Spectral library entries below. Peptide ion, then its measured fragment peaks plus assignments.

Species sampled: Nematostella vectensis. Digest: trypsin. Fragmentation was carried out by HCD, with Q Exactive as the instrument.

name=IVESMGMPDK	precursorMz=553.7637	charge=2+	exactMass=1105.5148
{84.045, 0.117} E-H2O immonium
{84.081, 0.212} K-NH3 immonium
{86.097, 1.000} L/I immonium
{101.071, 0.063}
{102.055, 0.121} E immonium
{104.053, 0.077} M immonium
{110.071, 0.105}
{120.081, 0.181}
{129.102, 0.278} y1-H2O
{130.050, 0.085}
{130.086, 0.073} y1-NH3
{136.076, 0.070}
{143.118, 0.110}
{147.113, 0.122} y1
{148.060, 0.278}
{155.081, 0.026}
{159.113, 0.027}
{171.113, 0.068}
{173.092, 0.061}
{173.129, 0.148}
{175.119, 0.103}
{185.165, 0.524} a2
{193.097, 0.039}
{201.087, 0.032}
{201.123, 0.073}
{203.103, 0.031}
{213.087, 0.018} int. PD
{213.160, 0.262} b2
{215.138, 0.062}
{219.149, 0.103}
{228.134, 0.040}
{233.165, 0.057}
{242.151, 0.049}
{243.134, 0.034}
{244.129, 0.112} y2-H2O
{244.165, 0.030}
{247.144, 0.050}
{260.196, 0.040}
{295.111, 0.034}
{301.187, 0.036}
{312.230, 0.018}
{318.180, 0.032}
{341.181, 0.031} y3-H2O
{341.219, 0.130}
{359.192, 0.250} y3
{427.307, 0.032}
{440.289, 0.028}
{521.288, 0.055}
{547.256, 0.052} y5
{571.336, 0.074}
{650.348, 0.018}
{678.294, 0.016} y6
{699.886, 0.046}
{733.320, 0.029}
{765.325, 0.081} y7
{822.436, 0.017}
{846.407, 0.041}
{859.457, 0.039}
{863.463, 0.036}
{876.358, 0.045} y8-H2O
{894.367, 0.164} y8
{906.401, 0.049}
{908.434, 0.029}
{993.441, 0.040} y9
Est. probability: 99%

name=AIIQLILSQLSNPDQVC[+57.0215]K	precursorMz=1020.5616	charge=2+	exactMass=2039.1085
{147.113, 0.064} y1
{157.134, 0.094} a2
{185.129, 0.182} b2
{214.154, 0.042} int. IQ-CO
{227.175, 0.057} int. II
{242.150, 0.402} int. IQ
{253.190, 0.056}
{289.133, 0.040} y2-H2O
{298.212, 0.248} b3
{307.143, 0.479} y2
{313.187, 0.075}
{315.238, 0.043}
{341.146, 0.086} int. PDQ
{355.233, 0.287} int. IIQ
{381.249, 0.049}
{383.301, 0.039}
{406.212, 0.200} y3
{409.244, 0.120} b4-NH3
{411.296, 0.149}
{426.271, 0.456} b4
{440.214, 0.068} int. PDQV
{468.318, 0.154} int. IIQL
{494.334, 0.136}
{511.360, 0.134} a5
{517.245, 0.083} y4-NH3
{522.329, 0.213} b5-NH3
{524.382, 0.099}
{534.271, 0.200} y4
{539.355, 0.870} b5
{581.402, 0.081}
{607.417, 0.095}
{624.442, 0.083} a6
{626.390, 0.051}
{635.414, 0.068} b6-NH3
{649.296, 0.046} y5
{652.439, 0.605} b6
{721.463, 0.062}
{728.335, 0.043} y6-H2O
{736.439, 0.049}
{739.471, 0.089}
{746.349, 1.000} y6
{765.523, 0.247} b7
{834.546, 0.053} b8-H2O
{849.519, 0.040}
{852.556, 0.114} b8
{860.391, 0.367} y7
{867.531, 0.040}
{947.424, 0.615} y8
{962.601, 0.065} b9-H2O
{980.613, 0.108} b9
{1060.508, 0.370} y9
{1093.697, 0.159} b10
{1171.540, 0.129} y10-NH3
{1188.566, 0.167} y10
{1257.584, 0.046} y11-H2O
{1258.577, 0.057} y11-NH3
{1275.599, 0.664} y11
{1277.583, 0.050}
{1370.722, 0.069}
{1371.673, 0.064}
{1388.683, 0.545} y12
{1501.765, 0.286} y13
{1526.832, 0.039}
{1614.853, 0.111} y14
Est. probability: 99%

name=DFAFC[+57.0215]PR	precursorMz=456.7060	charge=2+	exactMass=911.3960
{69.070, 0.046}
{70.066, 0.258} P immonium
{72.081, 0.354}
{73.663, 0.026}
{73.668, 0.060}
{73.672, 0.023}
{74.061, 0.040}
{84.045, 0.088}
{84.081, 0.102}
{86.093, 0.014}
{86.097, 1.000}
{87.056, 0.024}
{88.040, 0.033} a1
{101.071, 0.035}
{102.055, 0.054}
{104.053, 0.056}
{110.072, 0.203}
{116.071, 0.014}
{120.081, 0.313} F immonium
{129.102, 0.150}
{130.086, 0.029}
{133.043, 0.014} C(cam) immonium
{136.076, 0.083}
{143.118, 0.142}
{147.113, 0.092}
{156.077, 0.276}
{157.134, 0.027}
{173.129, 0.059}
{175.088, 0.063}
{175.119, 0.093} y1
{185.165, 0.030}
{191.117, 0.014}
{199.180, 0.060}
{201.124, 0.014}
{203.085, 0.029}
{210.025, 0.031}
{215.139, 0.022}
{219.113, 0.029}
{227.175, 0.034}
{235.108, 0.302} a2
{236.123, 0.265}
{243.134, 0.037}
{253.130, 0.830}
{260.197, 0.078}
{263.103, 0.125} b2
{272.172, 0.035} y2
{286.117, 0.077}
{288.203, 0.055}
{300.139, 0.013}
{301.140, 0.030}
{324.169, 0.029}
{325.169, 0.055}
{334.140, 0.025} b3
{357.220, 0.014}
{383.212, 0.014}
{399.203, 0.027}
{432.205, 0.040} y3
{438.201, 0.014}
{502.324, 0.028}
{503.327, 0.031}
{531.289, 0.023}
{579.268, 0.106} y4
{616.411, 0.025}
{650.309, 0.152} y5
Est. probability: 99%

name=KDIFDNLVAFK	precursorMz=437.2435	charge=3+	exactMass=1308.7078
{97.933, 0.182}
{104.053, 0.027}
{110.072, 0.055}
{120.081, 1.000} F immonium
{127.087, 0.092}
{129.102, 0.569} y1-H2O
{130.065, 0.030}
{130.086, 0.312} y1-NH3
{143.118, 0.100} int. VA-CO
{147.113, 0.717} y1
{157.134, 0.142}
{159.092, 0.053}
{171.112, 0.118} int. VA
{175.090, 0.047}
{175.119, 0.099}
{183.113, 0.078} y3²⁺
{185.128, 0.052}
{185.165, 0.048}
{186.124, 0.033}
{187.144, 0.118}
{191.118, 0.215} int. AF-CO
{200.138, 0.034}
{203.085, 0.049}
{203.118, 0.034}
{215.139, 0.046}
{217.137, 0.130}
{219.112, 0.046} int. AF
{230.077, 0.046} int. DN
{231.149, 0.028}
{244.130, 0.124} b2
{251.151, 0.093}
{252.868, 0.096}
{263.104, 0.034} int. FD
{276.172, 0.046} y2-H2O
{280.131, 0.036}
{284.171, 0.091}
{294.181, 0.391} y2
{298.140, 0.090}
{339.202, 0.034} b3-H2O
{357.212, 0.212} b3
{365.218, 0.750} y3
{377.146, 0.044} int. FDN
{391.198, 0.029}
{399.204, 0.028}
{427.199, 0.034}
{450.743, 0.036}
{464.287, 0.561} y4
{504.282, 0.161} b4
{544.275, 0.028}
{569.259, 0.028}
{577.366, 0.036} y5
{619.307, 0.189} b5
{668.407, 0.140}
{698.316, 0.054}
{715.339, 0.031} b6-H2O
{716.327, 0.184} b6-NH3
{717.321, 0.045}
{733.353, 0.276} b6
{781.496, 0.044}
{829.412, 0.036} b7-NH3
{846.434, 0.030} b7
{882.537, 0.049}
{935.609, 0.030}
{1074.147, 0.030}
Est. probability: 99%

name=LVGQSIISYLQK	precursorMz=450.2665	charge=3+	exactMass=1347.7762
{97.934, 0.117}
{101.071, 0.038} Q immonium
{103.054, 0.039}
{120.081, 0.989}
{129.102, 0.165} y1-H2O
{136.076, 1.000} Y immonium
{147.112, 0.084} y1
{173.128, 0.079}
{175.119, 0.329}
{183.149, 0.141}
{185.165, 0.281} a2
{186.088, 0.099}
{193.097, 0.037}
{201.123, 0.050}
{213.160, 0.141} b2
{223.108, 0.133}
{229.143, 0.032}
{242.150, 0.114}
{242.647, 0.031}
{249.157, 0.031}
{251.103, 0.152}
{255.108, 0.099} int. GQS-H2O
{257.161, 0.141} y2-H2O
{258.143, 0.158} y2-NH3
{264.098, 0.033}
{273.119, 0.084} int. GQS
{275.171, 0.130} y2
{276.679, 0.089}
{282.181, 0.083}
{283.144, 0.529}
{285.155, 0.081} int. VGQ
{285.684, 0.077}
{288.203, 0.130}
{296.196, 0.101} int. SII-H2O
{310.497, 0.047}
{311.138, 0.031}
{314.208, 0.078} int. SII
{316.501, 0.031}
{346.175, 0.087} int. ISY-H2O
{346.837, 0.048}
{359.239, 0.147}
{364.187, 0.139} int. ISY
{388.255, 0.147} y3
{395.264, 0.044}
{398.238, 0.047} b4
{414.685, 0.111}
{438.186, 0.035}
{457.279, 0.038} a5
{467.262, 0.108} b5-H2O
{474.258, 0.051}
{477.270, 0.033} int. IISY
{485.270, 0.046} b5
{492.247, 0.030} int. SYLQ
{502.236, 0.036}
{510.748, 0.128}
{518.759, 0.108}
{519.753, 0.368}
{524.260, 0.201}
{551.319, 0.115} y4
{601.287, 0.045}
{637.343, 0.116}
{638.351, 0.479} y5
{751.435, 0.313} y6
{768.331, 0.043}
Est. probability: 99%